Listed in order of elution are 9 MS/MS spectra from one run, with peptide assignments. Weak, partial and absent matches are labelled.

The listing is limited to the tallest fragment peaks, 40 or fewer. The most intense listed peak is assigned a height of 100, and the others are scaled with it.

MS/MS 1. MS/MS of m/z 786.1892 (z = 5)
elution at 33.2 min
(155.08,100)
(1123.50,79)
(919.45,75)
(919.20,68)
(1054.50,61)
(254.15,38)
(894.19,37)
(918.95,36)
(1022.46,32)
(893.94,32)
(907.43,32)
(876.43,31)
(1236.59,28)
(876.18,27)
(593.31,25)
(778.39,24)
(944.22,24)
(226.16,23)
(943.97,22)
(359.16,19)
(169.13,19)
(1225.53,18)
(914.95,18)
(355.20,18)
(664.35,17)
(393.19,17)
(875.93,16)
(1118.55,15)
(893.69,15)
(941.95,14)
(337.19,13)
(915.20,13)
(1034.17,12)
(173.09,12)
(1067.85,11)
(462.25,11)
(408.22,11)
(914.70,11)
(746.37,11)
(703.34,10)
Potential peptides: no peptide assigned

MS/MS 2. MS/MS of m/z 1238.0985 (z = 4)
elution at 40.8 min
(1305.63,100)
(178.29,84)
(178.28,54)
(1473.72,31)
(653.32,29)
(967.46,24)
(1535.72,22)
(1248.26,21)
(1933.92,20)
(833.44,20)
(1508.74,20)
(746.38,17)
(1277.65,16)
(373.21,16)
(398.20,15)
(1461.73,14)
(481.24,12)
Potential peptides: none found

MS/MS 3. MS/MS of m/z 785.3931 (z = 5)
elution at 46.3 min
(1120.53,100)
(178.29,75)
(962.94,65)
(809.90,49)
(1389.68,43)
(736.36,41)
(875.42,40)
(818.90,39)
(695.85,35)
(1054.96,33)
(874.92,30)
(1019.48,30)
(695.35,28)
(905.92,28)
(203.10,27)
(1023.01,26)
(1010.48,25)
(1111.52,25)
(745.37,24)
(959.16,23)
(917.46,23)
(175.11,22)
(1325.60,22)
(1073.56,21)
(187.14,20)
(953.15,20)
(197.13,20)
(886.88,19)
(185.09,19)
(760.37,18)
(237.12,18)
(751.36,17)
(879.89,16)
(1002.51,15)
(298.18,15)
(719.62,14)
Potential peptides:
1. RLIDYGFHAPTMSFPVAGTLMVEPTESESKVELDR | 60%
Peak assignments: y12 = 1389.68, y12 2+ = 695.35, y15 2+ = 874.92, b8 = 1002.51, b9 = 1073.56, b13 2+ = 745.37, b14 2+ = 818.90, b13-H2O 2+ = 736.36, b14-H2O 2+ = 809.90, y12 2+ isotope = 695.85, y15 2+ isotope = 875.42

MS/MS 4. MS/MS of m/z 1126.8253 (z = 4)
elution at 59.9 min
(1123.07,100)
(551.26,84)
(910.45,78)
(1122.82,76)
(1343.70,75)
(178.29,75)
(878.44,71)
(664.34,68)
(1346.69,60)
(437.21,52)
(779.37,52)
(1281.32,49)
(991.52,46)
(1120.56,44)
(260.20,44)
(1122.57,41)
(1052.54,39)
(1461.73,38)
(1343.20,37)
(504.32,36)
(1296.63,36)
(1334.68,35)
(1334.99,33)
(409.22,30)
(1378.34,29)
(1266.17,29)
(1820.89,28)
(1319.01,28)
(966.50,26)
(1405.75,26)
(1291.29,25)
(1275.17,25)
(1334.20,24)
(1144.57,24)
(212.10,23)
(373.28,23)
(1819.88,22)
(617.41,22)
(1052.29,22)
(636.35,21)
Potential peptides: no reliable match

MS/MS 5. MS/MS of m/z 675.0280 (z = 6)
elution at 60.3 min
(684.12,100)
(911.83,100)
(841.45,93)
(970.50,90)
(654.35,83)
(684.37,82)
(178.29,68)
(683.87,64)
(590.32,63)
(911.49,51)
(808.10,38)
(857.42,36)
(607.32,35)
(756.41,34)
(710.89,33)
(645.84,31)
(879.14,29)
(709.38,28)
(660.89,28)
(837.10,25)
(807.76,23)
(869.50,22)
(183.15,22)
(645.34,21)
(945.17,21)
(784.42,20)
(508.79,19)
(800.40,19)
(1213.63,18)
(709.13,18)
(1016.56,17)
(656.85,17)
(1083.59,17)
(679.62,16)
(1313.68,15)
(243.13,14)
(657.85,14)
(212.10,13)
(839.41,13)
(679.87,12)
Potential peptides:
1. GLMAKPDGSIIETPITANFREGLNVLQYFISTHGARK | 90%
Protein match: DNA-directed RNA polymerase subunit beta' (rpoC, P0A8T8)
Peak assignments: y7 = 756.41, y8 = 869.50, y9 = 1016.56, y9 2+ = 508.79, y10 2+ = 590.32, y11 2+ = 654.35, y12 2+ = 710.89, y21 3+ = 807.76, y22 3+ = 841.45, y23 3+ = 879.14, y24 3+ = 911.49, y25 3+ = 945.17, b9 = 857.42, b10 = 970.50, b11 = 1083.59, b13 = 1313.68, y11-H2O 2+ = 645.34, y11-NH3 2+ = 645.84, b9-H2O = 839.41, int(IE) = 243.13, y21 3+ isotope = 808.10, y24 3+ isotope = 911.83

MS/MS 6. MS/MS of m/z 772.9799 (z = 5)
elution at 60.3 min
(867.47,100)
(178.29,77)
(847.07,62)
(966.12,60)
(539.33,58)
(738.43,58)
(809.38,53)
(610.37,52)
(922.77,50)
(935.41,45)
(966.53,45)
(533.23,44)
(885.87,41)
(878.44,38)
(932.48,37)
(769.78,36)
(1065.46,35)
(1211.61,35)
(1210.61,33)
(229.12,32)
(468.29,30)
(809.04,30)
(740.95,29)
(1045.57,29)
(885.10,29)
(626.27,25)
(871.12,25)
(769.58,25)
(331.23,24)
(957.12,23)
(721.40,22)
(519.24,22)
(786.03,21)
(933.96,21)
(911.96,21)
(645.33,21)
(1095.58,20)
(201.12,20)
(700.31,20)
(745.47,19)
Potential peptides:
1. MSMGHEVVGHWFNEEVKENLALLDEVEQAAHALK | 90%
Protein match: UPF0231 protein YacL (yacL, P0A8E6)
Peak assignments: y3 = 331.23, y4 = 468.29, y5 = 539.33, y6 = 610.37, y7 = 738.43, y8 = 867.47, y9 = 966.53, y10 = 1095.58, y11 = 1210.61, b10 = 1065.46, b10 2+ = 533.23, b11 2+ = 626.27, b15 2+ = 885.87, b16 2+ = 935.41, b21 3+ = 809.04, b24 3+ = 922.77, y7-NH3 = 721.40, parent-NH3 5+ = 769.58, int(EV-CO) = 201.12, int(EV) = 229.12, parent-NH3 5+ isotope = 769.78, b21 3+ isotope = 809.38, y11 isotope = 1211.61

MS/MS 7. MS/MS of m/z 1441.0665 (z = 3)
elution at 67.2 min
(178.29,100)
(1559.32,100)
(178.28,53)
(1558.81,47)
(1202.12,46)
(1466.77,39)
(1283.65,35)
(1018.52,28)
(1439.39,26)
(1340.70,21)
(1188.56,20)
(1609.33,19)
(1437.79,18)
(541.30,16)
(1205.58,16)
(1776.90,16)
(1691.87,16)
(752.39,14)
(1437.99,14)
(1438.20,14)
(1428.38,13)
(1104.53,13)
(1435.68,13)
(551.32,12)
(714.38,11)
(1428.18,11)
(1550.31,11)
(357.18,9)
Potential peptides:
1. AIENLTQGNYTPSPGVIYPTLDFLQEQSLITIREEEGGK | 60%
Peak assignments: y9 = 1018.52, y21 2+ = 1202.12, y22 2+ = 1283.65, y26 2+ = 1466.77, y28 2+ = 1558.81, y29 2+ = 1609.33, b5 = 541.30, b10 = 1104.53, b11 = 1205.58, y28-NH3 2+ = 1550.31, b7-H2O = 752.39, b11-NH3 = 1188.56, int(IEN) = 357.18, int(PSPGVI) = 551.32, y28 2+ isotope = 1559.32

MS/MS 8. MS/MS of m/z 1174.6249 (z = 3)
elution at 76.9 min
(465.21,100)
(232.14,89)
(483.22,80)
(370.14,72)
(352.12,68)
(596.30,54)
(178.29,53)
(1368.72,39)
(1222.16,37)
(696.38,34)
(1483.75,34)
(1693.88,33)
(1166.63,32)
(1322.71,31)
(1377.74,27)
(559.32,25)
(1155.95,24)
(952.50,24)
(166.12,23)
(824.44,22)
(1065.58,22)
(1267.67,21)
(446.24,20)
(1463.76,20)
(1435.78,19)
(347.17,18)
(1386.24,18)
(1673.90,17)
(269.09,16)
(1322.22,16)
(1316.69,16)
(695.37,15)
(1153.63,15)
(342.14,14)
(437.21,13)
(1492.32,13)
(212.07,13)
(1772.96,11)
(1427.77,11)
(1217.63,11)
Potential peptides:
1. TTHILEVAPEAQVVAVDIDEQRLSRVYDNLK | 40%
Peak assignments: y11 2+ = 696.38, b6 = 695.37, b25 2+ = 1386.24, b26 2+ = 1435.78, b25-NH3 2+ = 1377.74

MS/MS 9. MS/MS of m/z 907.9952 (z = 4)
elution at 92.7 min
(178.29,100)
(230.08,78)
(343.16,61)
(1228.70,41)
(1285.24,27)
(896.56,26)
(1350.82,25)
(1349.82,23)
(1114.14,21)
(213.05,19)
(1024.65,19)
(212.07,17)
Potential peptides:
1. DNLLGEANSFLEVLEQVSHLAPLDKPVLIIGER | 60%
Peak assignments: y8 = 896.56, y9 = 1024.65, y12 = 1349.82, y20 2+ = 1114.14, b2 = 230.08, b3 = 343.16, b2-H2O = 212.07, b2-NH3 = 213.05, y12 isotope = 1350.82

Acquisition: This one is from Escherichia coli. Sample conditions: run type: fraction series; strain: K12; material: affinity pull-down eluate from cell lysate; genotype: SPA-tagged yacL; treatment: anti-FLAG pull-down, bait YacL; extract: sulfo-SDA crosslinked tryptic peptides, peptide size exclusion fraction; fraction: SEC fraction 05. Digested with trypsin. Analysis was carried out on Orbitrap Fusion Lumos.